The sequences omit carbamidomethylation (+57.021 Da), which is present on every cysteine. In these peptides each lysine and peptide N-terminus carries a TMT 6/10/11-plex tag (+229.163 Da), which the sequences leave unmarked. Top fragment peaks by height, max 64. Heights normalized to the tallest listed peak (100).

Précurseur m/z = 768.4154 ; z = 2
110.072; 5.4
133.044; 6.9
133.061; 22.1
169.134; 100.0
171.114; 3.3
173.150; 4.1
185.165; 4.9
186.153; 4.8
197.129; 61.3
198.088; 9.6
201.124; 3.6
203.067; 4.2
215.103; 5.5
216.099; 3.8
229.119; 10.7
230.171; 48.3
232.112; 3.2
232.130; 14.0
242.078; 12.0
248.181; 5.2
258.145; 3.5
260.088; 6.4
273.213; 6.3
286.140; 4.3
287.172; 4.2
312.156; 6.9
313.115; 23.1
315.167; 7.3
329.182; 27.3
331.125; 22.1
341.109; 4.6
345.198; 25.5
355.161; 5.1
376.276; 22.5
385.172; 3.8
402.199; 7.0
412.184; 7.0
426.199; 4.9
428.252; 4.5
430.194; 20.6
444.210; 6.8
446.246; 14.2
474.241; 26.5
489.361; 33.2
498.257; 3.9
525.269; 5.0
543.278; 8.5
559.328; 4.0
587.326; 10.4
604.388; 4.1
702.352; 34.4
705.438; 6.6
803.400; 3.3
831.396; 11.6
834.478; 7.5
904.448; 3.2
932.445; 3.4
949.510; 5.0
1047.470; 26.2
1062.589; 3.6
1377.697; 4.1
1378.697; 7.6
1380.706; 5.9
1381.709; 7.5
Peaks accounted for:
ion	m/z
intact tag	230.171
b4+	702.352
y2+	489.361
b2+	474.241
b7+	1047.470
b1+	345.198
y1+	376.276
a2+	446.246
b5+	831.396
b3+	587.326
y5+	834.478
y4+	705.438
y6+	949.510
y3+	604.388
a3+	559.328
y7+	1062.589
b6+	932.445
a5+	803.400
a6+	904.448
Top hit: DEIN(+0.98)ETDLK [secure, 99%]
Elemental formula: C60[13C]8H112N12[15N]2O25 | Precursor error: +2.0 ppm | Bond coverage: 8 of 8 | From protein: Amino acid transporter heavy chain SLC3A2 (Slc3a2, P10852) | Organism: Mus musculus

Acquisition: The sample derives from Mus musculus. Conditions of this sample: strain: C57BL/6J; material: pancreatic islets.